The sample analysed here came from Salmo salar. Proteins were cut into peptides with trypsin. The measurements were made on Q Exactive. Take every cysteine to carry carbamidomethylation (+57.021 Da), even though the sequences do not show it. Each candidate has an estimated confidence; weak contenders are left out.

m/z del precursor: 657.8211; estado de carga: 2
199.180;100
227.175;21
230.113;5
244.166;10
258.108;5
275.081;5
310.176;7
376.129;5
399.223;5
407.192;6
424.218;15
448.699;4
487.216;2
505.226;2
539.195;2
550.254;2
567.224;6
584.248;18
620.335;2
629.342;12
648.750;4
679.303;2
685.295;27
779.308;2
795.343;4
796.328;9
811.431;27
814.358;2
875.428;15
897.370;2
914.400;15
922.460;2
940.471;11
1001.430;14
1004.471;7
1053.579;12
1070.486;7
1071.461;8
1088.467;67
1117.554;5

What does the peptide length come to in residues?
A total of 11 residues.

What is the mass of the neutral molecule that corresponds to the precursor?
The expression (m/z − 1.00728) × 2 evaluates to 1313.628 Da.

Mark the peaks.
310.176 -> y2 +YK; 424.218 -> y3 +N; 584.248 -> y4 +C; 685.295 -> y5 +T; 914.400 -> y7 +TQ; 1001.430 -> y8 +S; 1088.467 -> y9 +S; 227.175 -> b2 +LI; 407.192 -> y3-NH3; 567.224 -> y4-NH3; 795.343 -> y6-H2O; 796.328 -> y6-NH3; 897.370 -> y7-NH3; 448.699 -> y7-H2O 2+; 199.180 -> a2; 230.113 -> int(TQ); 275.081 -> int(CN); 376.129 -> int(TCN)

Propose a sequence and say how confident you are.
LISSTQTCNYK
Conf.: 99%

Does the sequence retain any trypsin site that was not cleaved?
No missed cleavages.